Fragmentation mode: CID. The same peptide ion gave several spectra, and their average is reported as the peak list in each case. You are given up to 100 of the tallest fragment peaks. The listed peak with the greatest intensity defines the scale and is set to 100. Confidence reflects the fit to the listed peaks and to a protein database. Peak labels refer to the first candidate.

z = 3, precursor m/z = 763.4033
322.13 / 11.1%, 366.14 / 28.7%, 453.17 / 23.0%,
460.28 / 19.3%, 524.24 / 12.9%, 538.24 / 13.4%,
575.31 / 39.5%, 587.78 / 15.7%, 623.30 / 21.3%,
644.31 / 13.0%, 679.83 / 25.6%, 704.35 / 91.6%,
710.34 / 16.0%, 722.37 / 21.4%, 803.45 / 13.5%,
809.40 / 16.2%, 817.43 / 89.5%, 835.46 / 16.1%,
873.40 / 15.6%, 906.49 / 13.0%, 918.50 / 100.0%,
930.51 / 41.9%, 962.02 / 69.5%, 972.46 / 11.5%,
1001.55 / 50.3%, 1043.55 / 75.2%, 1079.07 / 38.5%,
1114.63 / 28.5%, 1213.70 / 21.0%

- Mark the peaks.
  460.28 y4, 575.31 y5 +D, 704.35 y6 +E, 817.43 y7 +L, 930.51 y8 +I, 1001.55 y9 +A, 1114.63 y10 +I, 1213.70 y11 +V, 918.50 y17^2+, 962.02 y18^2+ +S, 1043.55 y19^2+ +Y, 1079.07 y20^2+ +A, 366.14 b3 +MAY, 453.17 b4 +S, 538.24 b10^2+, 587.78 b11^2+ +V, 644.31 b12^2+ +I, 679.83 b13^2+ +A, 322.13 internal-AYS, 524.24 internal-PTTSH, 623.30 internal-PTTSHV

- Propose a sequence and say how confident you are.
  1. MAYSPTTSHVVIAILEDATIR 99%

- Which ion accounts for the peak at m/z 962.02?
  The annotation at m/z 962.02 is y18^2+, which stands for the last 18 residues (SPTTSHVVIAILEDATIR), charge 2+.

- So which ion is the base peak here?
  Peak at m/z 918.50, assigned y17^2+: the last 17 residues (PTTSHVVIAILEDATIR), charge 2+.

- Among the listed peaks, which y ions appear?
  y4, y5, y6, y7, y8, y9, y10, y11, y17, y18, y19 and y20.